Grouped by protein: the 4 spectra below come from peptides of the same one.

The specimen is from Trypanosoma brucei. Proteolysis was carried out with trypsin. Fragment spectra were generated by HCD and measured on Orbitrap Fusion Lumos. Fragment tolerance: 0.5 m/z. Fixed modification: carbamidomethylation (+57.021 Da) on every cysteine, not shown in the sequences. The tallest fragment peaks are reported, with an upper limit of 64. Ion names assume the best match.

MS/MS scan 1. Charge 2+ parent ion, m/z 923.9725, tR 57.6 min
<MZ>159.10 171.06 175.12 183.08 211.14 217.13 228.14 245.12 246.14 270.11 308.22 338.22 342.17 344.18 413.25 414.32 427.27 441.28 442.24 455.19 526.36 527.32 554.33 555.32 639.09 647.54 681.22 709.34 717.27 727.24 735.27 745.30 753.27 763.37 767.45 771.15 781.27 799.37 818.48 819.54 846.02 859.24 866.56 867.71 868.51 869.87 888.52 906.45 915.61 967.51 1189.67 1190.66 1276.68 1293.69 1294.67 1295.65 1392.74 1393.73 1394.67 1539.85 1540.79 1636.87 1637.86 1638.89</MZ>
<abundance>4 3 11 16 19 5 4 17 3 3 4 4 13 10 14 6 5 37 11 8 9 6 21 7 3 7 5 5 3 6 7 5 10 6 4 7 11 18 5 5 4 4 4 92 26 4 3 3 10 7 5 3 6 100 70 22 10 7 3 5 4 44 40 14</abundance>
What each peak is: 175.12 (y1 +R), 767.45 (y6), 866.56 (y7 +V), 967.51 (y8 +T), 1293.69 (y11 +PTQ), 647.54 (y11^2+), 1392.74 (y12 +V), 1636.87 (y14 +PF), 867.71 (y15^2+ +P), 211.14 (b2 +IP), 308.22 (b3 +P), 455.19 (b4 +F), 554.33 (b5 +V), 1276.68 (y11-NH3), 183.08 (a2), 427.27 (a4), 526.36 (a5), 555.32 (b5 isotope), 1294.67 (y11 isotope), 1393.73 (y12 isotope), 1637.86 (y14 isotope)
First choice: IPPFVPTQTVFNSEDR
Estimated probability: 99%

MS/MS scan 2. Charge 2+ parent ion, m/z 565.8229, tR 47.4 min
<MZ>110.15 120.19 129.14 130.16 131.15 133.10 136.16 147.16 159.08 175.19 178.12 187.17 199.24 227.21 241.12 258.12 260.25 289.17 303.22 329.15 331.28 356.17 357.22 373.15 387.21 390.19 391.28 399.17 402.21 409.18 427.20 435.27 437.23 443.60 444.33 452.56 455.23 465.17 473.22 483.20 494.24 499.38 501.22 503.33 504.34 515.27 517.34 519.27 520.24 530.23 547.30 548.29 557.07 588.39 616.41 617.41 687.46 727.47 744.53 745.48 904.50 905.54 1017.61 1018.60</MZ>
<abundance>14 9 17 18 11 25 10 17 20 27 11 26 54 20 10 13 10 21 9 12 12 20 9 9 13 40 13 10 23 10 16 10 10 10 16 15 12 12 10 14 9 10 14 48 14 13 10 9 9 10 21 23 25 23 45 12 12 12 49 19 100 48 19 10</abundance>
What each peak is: 175.19 (y1 +R), 303.22 (y2 +Q), 390.19 (y3 +S), 503.33 (y4 +L), 616.41 (y5 +L), 744.53 (y6 +Q), 904.50 (y7 +C), 1017.61 (y8 +L), 227.21 (b2 +IL), 387.21 (b3 +C), 515.27 (b4 +Q), 727.47 (y6-NH3), 199.24 (a2), 557.07 (precursor-H2O^2+), 391.28 (y3 isotope), 504.34 (y4 isotope), 617.41 (y5 isotope), 745.48 (y6 isotope), 905.54 (y7 isotope), 1018.60 (y8 isotope)
First choice: ILCQLLSQR
Estimated probability: 99%

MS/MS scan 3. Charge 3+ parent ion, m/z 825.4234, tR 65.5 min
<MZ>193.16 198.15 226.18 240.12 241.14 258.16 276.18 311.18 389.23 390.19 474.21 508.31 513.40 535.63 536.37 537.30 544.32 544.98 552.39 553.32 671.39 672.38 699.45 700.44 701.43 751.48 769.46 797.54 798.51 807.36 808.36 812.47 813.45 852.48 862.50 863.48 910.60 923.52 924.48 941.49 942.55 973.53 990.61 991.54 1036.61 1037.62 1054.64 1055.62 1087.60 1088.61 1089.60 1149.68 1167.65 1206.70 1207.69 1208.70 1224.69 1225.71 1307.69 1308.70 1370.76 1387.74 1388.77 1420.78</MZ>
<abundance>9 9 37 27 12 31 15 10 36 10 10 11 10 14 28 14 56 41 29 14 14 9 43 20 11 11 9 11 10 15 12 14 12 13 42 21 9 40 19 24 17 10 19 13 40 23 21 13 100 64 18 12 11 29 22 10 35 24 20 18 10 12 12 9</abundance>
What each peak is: 276.18 (y2 +EK), 389.23 (y3 +I), 552.39 (y4 +Y), 699.45 (y5 +F), 862.50 (y6 +Y), 990.61 (y7 +Q), 1087.60 (y8 +P), 544.32 (y8^2+), 1307.69 (y10 +GY), 1420.78 (y11 +L), 258.16 (b2 +EQ), 769.46 (b7), 941.49 (b9 +TA), 1054.64 (b10 +L), 1167.65 (b11 +L), 1224.69 (b12 +G), 1387.74 (b13 +Y), 973.53 (y7-NH3), 240.12 (b2-H2O), 751.48 (b7-H2O), 852.48 (b8-H2O), 923.52 (b9-H2O), 1036.61 (b10-H2O), 1149.68 (b11-H2O), 1206.70 (b12-H2O), 1370.76 (b13-NH3), 390.19 (y3 isotope), 553.32 (y4 isotope), 700.44 (y5 isotope), 863.48 (y6 isotope), 942.55 (b9 isotope), 991.54 (y7 isotope), 1037.62 (b10-H2O isotope), 1055.62 (b10 isotope), 1088.61 (y8 isotope), 1207.69 (b12-H2O isotope), 1225.71 (b12 isotope), 1308.70 (y10 isotope), 1388.77 (b13 isotope)
First choice: EQFGGLHTALLGYPQYFYIEK
Estimated probability: 99%

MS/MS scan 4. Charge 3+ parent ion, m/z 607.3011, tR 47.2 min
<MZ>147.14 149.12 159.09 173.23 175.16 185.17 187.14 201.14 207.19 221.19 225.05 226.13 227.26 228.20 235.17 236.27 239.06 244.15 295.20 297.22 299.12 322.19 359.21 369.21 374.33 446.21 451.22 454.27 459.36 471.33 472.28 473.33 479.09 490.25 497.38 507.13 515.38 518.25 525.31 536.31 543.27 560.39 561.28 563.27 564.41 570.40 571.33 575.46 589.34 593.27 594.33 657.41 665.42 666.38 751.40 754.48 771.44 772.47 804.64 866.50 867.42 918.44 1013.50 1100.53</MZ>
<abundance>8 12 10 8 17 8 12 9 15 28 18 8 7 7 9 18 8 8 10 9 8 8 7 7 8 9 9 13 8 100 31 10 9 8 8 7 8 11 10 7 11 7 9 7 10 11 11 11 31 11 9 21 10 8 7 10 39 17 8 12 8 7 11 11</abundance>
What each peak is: 175.16 (y1 +R), 374.33 (y3 +QA), 471.33 (y4 +P), 236.27 (y4^2+), 570.40 (y5 +V), 657.41 (y6 +S), 771.44 (y7 +N), 235.17 (b2 +FS), 593.27 (b5 +QDD), 525.31 (b9^2+), 454.27 (y4-NH3), 866.50 (y8-H2O), 918.44 (b8-H2O), 207.19 (a2), 472.28 (y4 isotope), 772.47 (y7 isotope), 867.42 (y8-H2O isotope)
First choice: FSQDDIETLNSVPQAR
Estimated probability: 99%

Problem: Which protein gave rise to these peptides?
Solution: Uncharacterized protein (Tb04.1H19.1160, Q584C9).

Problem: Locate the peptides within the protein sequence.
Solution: ILCQLLSQR (74-82), FSQDDIETLNSVPQAR (441-456), IPPFVPTQTVFNSEDR (785-800), EQFGGLHTALLGYPQYFYIEK (967-987).

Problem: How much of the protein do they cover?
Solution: Covered residues: 62/1006 (6%).